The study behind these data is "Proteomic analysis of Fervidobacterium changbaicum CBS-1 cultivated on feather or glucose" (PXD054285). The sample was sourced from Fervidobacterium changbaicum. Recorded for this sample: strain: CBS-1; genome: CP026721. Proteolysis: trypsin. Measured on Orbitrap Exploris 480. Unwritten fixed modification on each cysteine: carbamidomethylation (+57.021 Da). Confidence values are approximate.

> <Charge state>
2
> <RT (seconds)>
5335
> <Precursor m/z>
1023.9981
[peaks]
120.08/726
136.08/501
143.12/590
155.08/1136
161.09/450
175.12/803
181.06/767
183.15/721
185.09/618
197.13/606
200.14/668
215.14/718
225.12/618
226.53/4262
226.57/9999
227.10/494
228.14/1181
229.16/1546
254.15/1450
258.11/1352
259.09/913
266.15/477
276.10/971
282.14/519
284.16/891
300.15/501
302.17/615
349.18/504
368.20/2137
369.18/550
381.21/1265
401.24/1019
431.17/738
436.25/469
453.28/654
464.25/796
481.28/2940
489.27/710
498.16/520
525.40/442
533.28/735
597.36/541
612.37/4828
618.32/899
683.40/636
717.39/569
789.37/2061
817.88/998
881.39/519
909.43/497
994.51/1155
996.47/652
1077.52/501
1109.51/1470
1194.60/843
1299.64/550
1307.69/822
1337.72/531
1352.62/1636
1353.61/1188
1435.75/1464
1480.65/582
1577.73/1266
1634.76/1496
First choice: ELGIGPGAGWDNYVESINR [99%]
PTMs: none
Formula: C90H135N25O30
Protein match: Peptide ABC transporter substrate-binding protein (CBS1_00730, A0ABX5QPV6)
Residues: 117-135
Neutral mass: 2045.982 Da
Stretches of unproven order: E1-G3, P6-A8, G9-W10, N12-Y13, S16-N18
Marked peaks: 136.08: Y immonium, 175.12: y(1), 215.14: a(2), 225.12: b(2)-H2O, 228.14: int. GIG, 282.14: b(3)-H2O, 300.15: b(3), 489.27: y(4), 618.32: y(5), 717.39: y(6), 789.37: y(14)^2, 817.88: y(15)^2, 994.51: y(8), 1109.51: y(9), 1352.62: y(11), 1577.73: y(14), 1634.76: y(15)